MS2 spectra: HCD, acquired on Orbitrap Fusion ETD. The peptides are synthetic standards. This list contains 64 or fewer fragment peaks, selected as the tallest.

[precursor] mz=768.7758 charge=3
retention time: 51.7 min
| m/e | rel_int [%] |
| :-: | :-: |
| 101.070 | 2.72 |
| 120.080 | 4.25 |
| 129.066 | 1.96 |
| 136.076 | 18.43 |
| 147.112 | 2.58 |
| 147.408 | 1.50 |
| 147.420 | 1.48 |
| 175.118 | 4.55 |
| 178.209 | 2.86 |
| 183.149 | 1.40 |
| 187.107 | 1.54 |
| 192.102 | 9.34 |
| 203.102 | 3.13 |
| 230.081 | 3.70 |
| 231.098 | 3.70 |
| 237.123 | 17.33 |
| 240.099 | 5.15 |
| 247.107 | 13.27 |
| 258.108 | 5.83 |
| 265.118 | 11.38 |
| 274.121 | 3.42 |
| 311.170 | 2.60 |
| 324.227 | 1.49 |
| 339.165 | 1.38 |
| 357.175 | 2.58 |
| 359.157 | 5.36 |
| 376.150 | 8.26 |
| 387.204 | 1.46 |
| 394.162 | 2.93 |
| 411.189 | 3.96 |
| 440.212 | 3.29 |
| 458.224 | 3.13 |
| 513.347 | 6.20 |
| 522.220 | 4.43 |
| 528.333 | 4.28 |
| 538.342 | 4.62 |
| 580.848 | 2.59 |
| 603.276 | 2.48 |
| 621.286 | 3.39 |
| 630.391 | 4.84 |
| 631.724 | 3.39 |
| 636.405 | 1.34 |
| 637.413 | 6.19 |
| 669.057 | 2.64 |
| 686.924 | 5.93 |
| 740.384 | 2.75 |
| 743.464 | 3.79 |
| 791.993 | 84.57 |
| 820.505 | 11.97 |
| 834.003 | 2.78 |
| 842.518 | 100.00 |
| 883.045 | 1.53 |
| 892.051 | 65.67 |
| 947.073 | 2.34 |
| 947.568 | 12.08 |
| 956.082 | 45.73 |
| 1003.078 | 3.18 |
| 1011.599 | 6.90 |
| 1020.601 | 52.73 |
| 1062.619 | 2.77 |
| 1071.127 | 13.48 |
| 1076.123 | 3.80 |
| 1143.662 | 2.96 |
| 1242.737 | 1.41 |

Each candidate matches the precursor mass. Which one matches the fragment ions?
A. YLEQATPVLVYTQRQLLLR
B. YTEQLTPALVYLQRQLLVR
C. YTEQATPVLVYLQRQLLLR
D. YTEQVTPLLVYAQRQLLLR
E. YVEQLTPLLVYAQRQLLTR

Answer: D (YTEQVTPLLVYAQRQLLLR). Matched b and y ions by option: 2 for A, 9 for B, 8 for C, 14 for D and 3 for E.

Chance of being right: 99%
Peak identities: imm. Q (101.070) | imm. Y (136.076) | y1 (175.118) | internal TE-28 (203.102) | internal TE (231.098) | a2 (237.123) | internal EQ-18 (240.099) | b2-18 (247.107) | internal EQ (258.108) | b2 (265.118) | internal PLL (324.227) | internal EQV-18 (339.165) | internal EQV (357.175) | internal TEQ (359.157) | b3-18 (376.150) | b3 (394.162) | internal TEQV (458.224) | b4 (522.220) | y9^2 (580.848) | b5-18 (603.276) | b5 (621.286) | y11^2 (686.924) | y12^2 (743.464) | y13^2 (791.993) | y14-17^2 (834.003) | y14^2 (842.518) | y15-18^2 (883.045) | y15^2 (892.051) | y16-18^2 (947.073) | y16-17^2 (947.568) | y16^2 (956.082) | y17-18^2 (1011.599) | y17^2 (1020.601) | y18-17^2 (1062.619) | y18^2 (1071.127) | y9-17 (1143.662) | y10-17 (1242.737)